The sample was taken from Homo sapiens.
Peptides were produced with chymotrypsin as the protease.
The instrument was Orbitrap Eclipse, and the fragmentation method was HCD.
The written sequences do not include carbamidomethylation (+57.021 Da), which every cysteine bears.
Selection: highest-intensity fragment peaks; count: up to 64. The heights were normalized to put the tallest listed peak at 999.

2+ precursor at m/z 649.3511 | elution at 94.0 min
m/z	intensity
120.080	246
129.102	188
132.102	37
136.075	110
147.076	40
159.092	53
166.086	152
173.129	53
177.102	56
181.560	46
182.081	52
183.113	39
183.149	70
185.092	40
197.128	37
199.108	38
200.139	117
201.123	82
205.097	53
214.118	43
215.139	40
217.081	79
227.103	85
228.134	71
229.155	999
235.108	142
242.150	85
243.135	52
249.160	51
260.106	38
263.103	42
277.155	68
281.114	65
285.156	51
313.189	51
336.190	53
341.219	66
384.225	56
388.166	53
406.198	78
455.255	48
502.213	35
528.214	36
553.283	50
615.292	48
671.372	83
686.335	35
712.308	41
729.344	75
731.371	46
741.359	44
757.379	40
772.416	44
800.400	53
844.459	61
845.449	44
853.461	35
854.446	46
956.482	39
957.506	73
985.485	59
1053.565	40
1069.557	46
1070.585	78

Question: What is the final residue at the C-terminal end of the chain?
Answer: Leucine or isoleucine, written L/I.

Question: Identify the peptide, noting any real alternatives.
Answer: {"AAVAAANCINIPL": "99%"}

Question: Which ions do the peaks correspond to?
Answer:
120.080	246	unknown
129.102	188	unknown
132.102	37	y1+
136.075	110	unknown
147.076	40	unknown
159.092	53	unknown
166.086	152	unknown
173.129	53	unknown
177.102	56	unknown
181.560	46	unknown
182.081	52	unknown
183.113	39	unknown
183.149	70	unknown
185.092	40	unknown
197.128	37	unknown
199.108	38	unknown
200.139	117	unknown
201.123	82	unknown
205.097	53	unknown
214.118	43	internal AAA
215.139	40	unknown
217.081	79	unknown
227.103	85	unknown
228.134	71	unknown
229.155	999	y2+
235.108	142	unknown
242.150	85	b3+
243.135	52	unknown
249.160	51	unknown
260.106	38	unknown
263.103	42	unknown
277.155	68	unknown
281.114	65	unknown
285.156	51	unknown
313.189	51	b4+
336.190	53	unknown
341.219	66	internal INI
384.225	56	b5+
388.166	53	internal NCI
406.198	78	unknown
455.255	48	b6+
502.213	35	unknown
528.214	36	unknown
553.283	50	unknown
615.292	48	unknown
671.372	83	unknown
686.335	35	unknown
712.308	41	b8-NH3+
729.344	75	b8+
731.371	46	unknown
741.359	44	unknown
757.379	40	unknown
772.416	44	unknown
800.400	53	unknown
844.459	61	unknown
845.449	44	unknown
853.461	35	unknown
854.446	46	unknown
956.482	39	unknown
957.506	73	unknown
985.485	59	unknown
1053.565	40	unknown
1069.557	46	b11+
1070.585	78	unknown

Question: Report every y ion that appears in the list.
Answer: y1 and y2.

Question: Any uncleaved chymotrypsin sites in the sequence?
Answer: None present.

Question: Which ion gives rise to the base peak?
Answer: For m/z 229.155, the assignment is y2+: the last 2 residues (PL), charge 1+.